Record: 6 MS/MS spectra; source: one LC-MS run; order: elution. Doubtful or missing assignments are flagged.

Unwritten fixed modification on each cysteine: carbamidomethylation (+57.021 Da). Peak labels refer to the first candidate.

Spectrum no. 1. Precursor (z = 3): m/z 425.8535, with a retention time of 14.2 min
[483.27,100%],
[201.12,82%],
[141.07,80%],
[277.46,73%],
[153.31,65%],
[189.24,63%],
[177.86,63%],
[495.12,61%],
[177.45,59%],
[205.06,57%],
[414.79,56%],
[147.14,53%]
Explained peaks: 483.27 [y4] | 205.06 [b2 +GM(+15.99)] | 141.07 [b2-CH4SO]
Candidates:
  GM(+15.99)EVCAEAHQK | 60%
Measured neutral mass: 1274.539 Da

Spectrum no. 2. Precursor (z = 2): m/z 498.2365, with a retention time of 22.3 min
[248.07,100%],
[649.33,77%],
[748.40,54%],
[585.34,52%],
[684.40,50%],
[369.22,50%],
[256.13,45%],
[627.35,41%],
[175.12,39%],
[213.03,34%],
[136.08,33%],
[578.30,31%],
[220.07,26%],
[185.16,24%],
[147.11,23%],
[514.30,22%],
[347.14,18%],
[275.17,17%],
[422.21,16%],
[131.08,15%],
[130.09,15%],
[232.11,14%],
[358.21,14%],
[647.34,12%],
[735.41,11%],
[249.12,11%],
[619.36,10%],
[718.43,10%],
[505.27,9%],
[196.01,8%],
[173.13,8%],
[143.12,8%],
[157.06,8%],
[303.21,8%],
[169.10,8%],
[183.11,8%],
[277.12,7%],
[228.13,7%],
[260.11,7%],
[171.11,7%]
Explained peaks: 147.11 [y1 +K] | 275.17 [y3 +GA] | 422.21 [y4 +M(+15.99)] | 578.30 [y6 +GV] | 649.33 [y7 +A] | 748.40 [y8 +V] | 248.07 [b2 +SC] | 347.14 [b3 +V] | 130.09 [y1-NH3] | 358.21 [y4-CH4SO] | 514.30 [y6-CH4SO] | 585.34 [y7-CH4SO] | 684.40 [y8-CH4SO] | 220.07 [a2] | 228.13 [internal VAG]
Candidates:
  SCVAGVM(+15.99)GAK | 99%
Precursor mass error: +0.9 ppm; Intensity explained: 55%; Measured neutral mass: 994.458 Da

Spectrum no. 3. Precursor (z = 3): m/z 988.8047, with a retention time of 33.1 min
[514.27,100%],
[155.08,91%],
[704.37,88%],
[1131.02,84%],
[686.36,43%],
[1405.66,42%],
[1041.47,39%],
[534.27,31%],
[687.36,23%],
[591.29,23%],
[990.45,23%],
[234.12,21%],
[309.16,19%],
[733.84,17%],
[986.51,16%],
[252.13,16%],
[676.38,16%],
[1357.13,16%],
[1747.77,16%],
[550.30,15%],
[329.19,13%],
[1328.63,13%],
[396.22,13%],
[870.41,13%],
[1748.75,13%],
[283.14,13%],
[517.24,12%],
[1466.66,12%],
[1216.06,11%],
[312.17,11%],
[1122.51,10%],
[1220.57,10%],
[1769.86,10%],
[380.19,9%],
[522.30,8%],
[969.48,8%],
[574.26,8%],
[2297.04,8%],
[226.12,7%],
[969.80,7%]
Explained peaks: 329.19 [y3 +PGR] | 514.27 [y5 +GQ] | 870.41 [y9] | 1041.47 [y11 +GN] | 1466.66 [y15] | 733.84 [y15²⁺] | 1131.02 [y24²⁺] | 1216.06 [y26²⁺ +GL] | 1328.63 [y28²⁺ +PQ] | 1357.13 [y29²⁺ +G] | 1405.66 [y30²⁺ +P] | 969.80 [y31³⁺ +P] | 155.08 [b2 +GP] | 252.13 [b3 +P] | 309.16 [b4 +G] | 534.27 [b6 +PQ] | 591.29 [b7 +G] | 704.37 [b8 +L] | 986.51 [b11 +PGQ] | 312.17 [y3-NH3] | 1122.51 [y24-NH3²⁺] | 234.12 [b3-H2O] | 517.24 [b6-NH3] | 574.26 [b7-NH3] | 686.36 [b8-H2O] | 969.48 [b11-NH3] | 676.38 [a8] | 226.12 [internal PQ] | 283.14 [internal GPQ] | 380.19 [internal PGPQ] | 396.22 [internal PQGL] | 550.30 [internal PGPQGL]
Candidates:
  GPPGPQGLPGQPGTAGEPGRDGNPGSDGQPGR | 90%
Precursor mass error: +1.8 ppm; Intensity explained: 88%; Measured neutral mass: 2963.392 Da

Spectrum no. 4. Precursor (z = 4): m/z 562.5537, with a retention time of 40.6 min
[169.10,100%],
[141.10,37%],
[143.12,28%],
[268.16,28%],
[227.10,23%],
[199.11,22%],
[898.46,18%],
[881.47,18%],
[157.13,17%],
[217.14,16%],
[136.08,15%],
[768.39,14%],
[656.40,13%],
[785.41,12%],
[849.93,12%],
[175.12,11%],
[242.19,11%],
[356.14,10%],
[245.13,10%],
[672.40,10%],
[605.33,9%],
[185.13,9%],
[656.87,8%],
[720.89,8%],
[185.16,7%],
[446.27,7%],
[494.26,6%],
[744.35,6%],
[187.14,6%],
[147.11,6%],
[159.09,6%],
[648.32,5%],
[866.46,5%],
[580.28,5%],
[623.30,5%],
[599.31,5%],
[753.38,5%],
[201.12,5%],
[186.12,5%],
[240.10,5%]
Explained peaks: 175.12 [y1 +R] | 720.89 [y12²⁺] | 785.41 [y13²⁺ +E] | 849.93 [y14²⁺ +E] | 898.46 [y15²⁺ +P] | 599.31 [y15³⁺] | 185.13 [b2 +LA] | 157.13 [a2]
Candidates:
  LAPAVPEEESSARPQFHILR | 90%
Precursor mass error: +2.2 ppm; Intensity explained: 17%; Measured neutral mass: 2246.186 Da

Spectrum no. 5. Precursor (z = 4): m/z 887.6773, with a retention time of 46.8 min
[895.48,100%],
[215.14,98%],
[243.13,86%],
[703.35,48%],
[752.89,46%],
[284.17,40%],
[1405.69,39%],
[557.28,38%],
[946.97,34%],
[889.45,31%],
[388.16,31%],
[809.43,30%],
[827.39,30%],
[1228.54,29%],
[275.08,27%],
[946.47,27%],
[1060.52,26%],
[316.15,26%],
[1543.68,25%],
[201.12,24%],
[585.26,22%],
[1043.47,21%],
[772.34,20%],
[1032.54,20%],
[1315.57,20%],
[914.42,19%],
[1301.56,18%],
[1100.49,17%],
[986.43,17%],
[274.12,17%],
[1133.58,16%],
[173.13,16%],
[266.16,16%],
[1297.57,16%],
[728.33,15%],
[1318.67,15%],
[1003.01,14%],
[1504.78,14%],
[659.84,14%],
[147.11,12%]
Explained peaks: 147.11 [y1 +K] | 284.17 [y2 +H] | 557.28 [y4 +SW] | 895.48 [y7 +PQI] | 1032.54 [y8 +H] | 1133.58 [y9 +T] | 1318.67 [y11 +GQ] | 659.84 [y11²⁺] | 1405.69 [y12 +S] | 703.35 [y12²⁺] | 1504.78 [y13 +V] | 752.89 [y13²⁺] | 809.43 [y14²⁺ +L] | 889.45 [y15²⁺ +C] | 946.47 [y16²⁺ +N] | 1003.01 [y17²⁺ +L] | 1060.52 [y18²⁺ +D] | 243.13 [b2 +IE] | 728.33 [b7] | 827.39 [b8 +V] | 914.42 [b9 +S] | 1043.47 [b10 +E] | 1100.49 [b11 +G] | 1228.54 [b12 +Q] | 1315.57 [b13 +S] | 1543.68 [b15 +LD] | 772.34 [b15²⁺] | 266.16 [y2-H2O] | 1297.57 [b13-H2O] | 215.14 [a2] | 173.13 [internal SL-CO] | 201.12 [internal SL] | 274.12 [internal CL] | 275.08 [internal NC] | 316.15 [internal VSE] | 388.16 [internal LNC] | 946.97 [y16²⁺ iso1]
Candidates:
  IESSSSHVSEGQSLDLNCLVSGQTHPQISWHK | 99%
Precursor mass error: +0.1 ppm; Intensity explained: 95%; Measured neutral mass: 3546.680 Da

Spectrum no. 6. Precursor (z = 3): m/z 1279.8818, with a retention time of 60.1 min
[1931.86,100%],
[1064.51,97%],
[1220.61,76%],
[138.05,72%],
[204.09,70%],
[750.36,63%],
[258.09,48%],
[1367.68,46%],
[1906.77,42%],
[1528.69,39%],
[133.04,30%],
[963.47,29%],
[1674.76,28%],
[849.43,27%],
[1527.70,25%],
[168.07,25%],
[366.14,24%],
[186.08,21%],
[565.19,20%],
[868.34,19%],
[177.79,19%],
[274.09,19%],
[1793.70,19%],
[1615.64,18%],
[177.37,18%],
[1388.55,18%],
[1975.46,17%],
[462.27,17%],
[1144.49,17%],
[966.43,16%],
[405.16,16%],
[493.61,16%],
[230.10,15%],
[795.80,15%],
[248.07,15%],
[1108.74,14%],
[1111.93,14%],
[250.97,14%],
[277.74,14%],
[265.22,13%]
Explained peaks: 462.27 [y4] | 750.36 [y6 +CQ] | 849.43 [y7 +V] | 963.47 [y8 +N] | 1064.51 [y9 +T] | 1220.61 [y11 +GV] | 1367.68 [y12 +F] | 1527.70 [y13 +C] | 1674.76 [y14 +F] | 1931.86 [y16 +PC] | 966.43 [y16²⁺] | 868.34 [b8] | 1144.49 [b10 +YL] | 1388.55 [b12 +ED] | 1793.70 [b16] | 1906.77 [b17 +L] | 1615.64 [b15-H2O] | 230.10 [internal PC-CO] | 248.07 [internal SC] | 258.09 [internal PC] | 405.16 [internal PCF] | 565.19 [internal PCFC] | 133.04 [imm(C(cam))] | 1528.69 [y13 iso1]
Candidates:
  GPCPDGHFYLEDSASCLPCFCFGVTNVCQSSLR | 90%
Precursor mass error: +2.2 ppm; Intensity explained: 69%; Measured neutral mass: 3836.624 Da

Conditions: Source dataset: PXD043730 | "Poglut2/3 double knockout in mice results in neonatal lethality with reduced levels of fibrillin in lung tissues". Biological source: Mus musculus. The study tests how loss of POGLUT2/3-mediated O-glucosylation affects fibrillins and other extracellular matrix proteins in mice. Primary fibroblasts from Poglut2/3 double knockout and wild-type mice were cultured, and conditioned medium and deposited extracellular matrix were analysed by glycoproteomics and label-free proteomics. The peptides come from proteins digested with trypsin. Spectra were acquired by HCD fragmentation; the instrument was Q Exactive.